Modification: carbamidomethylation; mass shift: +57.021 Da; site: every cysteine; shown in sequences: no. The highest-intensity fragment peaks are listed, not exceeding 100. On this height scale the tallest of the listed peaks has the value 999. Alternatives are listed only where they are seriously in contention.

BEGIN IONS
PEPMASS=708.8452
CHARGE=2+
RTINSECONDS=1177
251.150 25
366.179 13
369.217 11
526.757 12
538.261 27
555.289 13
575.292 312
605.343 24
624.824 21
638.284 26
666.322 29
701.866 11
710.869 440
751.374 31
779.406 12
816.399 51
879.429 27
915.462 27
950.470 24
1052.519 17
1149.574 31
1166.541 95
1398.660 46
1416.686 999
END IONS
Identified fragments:
638.284	y5
751.374	y6 +I
879.429	y7 +Q
950.470	y8 +A
1166.541	y10 +DT
251.150	b2 +HI
366.179	b3 +D
538.261	b5 +TA
666.322	b6 +Q
779.406	b7 +I
1416.686	prec
Candidate: HIDTAQIYGNER
Posterior probability: 90%
Other contenders: none close
Molecular formula: C60H93N19O21
Theoretical neutral mass: 1415.6793 Da
Mass error: -2.5 ppm
Share of listed intensity explained: 56%
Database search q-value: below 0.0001
Species: Caulobacter vibrioides
Order taken from the database: H1-I2, Y8-R12

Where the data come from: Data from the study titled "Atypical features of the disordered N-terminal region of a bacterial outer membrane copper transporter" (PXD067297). Origin (species): Caulobacter vibrioides NA1000. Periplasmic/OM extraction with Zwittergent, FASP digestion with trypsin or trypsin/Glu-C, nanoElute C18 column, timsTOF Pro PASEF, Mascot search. Conditions of this sample: strain: NA1000; medium: PYE. Proteolytic enzyme: trypsin. Acquisition instrument: timsTOF Pro.